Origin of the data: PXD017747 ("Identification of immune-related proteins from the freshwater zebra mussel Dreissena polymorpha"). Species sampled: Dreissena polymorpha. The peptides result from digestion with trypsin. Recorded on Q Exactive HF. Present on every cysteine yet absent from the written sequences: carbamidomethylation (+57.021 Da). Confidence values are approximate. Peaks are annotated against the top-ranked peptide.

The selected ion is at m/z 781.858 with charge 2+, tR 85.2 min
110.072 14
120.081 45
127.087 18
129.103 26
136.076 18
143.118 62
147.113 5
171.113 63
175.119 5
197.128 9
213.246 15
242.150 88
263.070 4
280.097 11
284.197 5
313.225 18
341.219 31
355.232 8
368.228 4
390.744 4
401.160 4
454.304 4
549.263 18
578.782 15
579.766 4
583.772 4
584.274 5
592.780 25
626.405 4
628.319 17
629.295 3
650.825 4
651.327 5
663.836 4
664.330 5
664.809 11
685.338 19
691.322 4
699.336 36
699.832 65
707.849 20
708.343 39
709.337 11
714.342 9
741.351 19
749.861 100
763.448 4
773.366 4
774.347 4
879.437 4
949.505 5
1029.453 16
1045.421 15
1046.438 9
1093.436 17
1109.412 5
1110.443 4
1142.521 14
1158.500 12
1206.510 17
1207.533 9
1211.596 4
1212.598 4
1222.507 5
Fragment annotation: -
Suggested sequence: none found
Precursor neutral mass: 1561.701 Da